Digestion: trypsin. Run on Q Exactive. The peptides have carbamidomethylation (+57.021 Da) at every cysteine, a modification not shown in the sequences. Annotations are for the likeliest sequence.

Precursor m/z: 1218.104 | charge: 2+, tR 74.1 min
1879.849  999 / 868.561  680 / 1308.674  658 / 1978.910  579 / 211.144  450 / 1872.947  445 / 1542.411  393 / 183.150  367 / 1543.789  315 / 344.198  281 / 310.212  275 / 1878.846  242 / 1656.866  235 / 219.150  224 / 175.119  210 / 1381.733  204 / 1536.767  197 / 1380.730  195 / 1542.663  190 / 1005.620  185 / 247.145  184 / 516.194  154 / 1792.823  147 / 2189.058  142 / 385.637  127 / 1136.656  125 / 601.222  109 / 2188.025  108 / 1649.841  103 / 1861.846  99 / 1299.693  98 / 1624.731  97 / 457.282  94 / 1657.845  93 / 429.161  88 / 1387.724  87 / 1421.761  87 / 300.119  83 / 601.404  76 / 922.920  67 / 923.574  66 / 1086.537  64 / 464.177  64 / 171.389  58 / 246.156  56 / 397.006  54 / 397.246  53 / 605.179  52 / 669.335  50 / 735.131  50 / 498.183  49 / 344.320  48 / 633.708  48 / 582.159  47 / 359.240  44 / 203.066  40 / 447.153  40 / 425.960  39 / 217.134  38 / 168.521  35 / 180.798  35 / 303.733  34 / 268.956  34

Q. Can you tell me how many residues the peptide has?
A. Number of residues: 21.

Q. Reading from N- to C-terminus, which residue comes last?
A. It is arginine (R).

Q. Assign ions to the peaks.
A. 175.12 y1 | 601.40 y5 | 868.56 y8 | 1005.62 y9 | 1136.66 y10 | 1380.73 y12 | 1543.79 y13 | 1656.87 y14 | 1872.95 y16 | 464.18 b4 | 447.15 b4-NH3 | 1381.73 y12+i

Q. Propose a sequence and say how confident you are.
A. GNEYVSELYDEMHPAVLSLIR
Certainty: 98%

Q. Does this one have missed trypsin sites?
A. Zero missed sites.

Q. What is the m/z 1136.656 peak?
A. Peak m/z 1136.656 -> y10: the last 10 residues (MHPAVLSLIR), charge 1+.

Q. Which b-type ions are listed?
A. b4.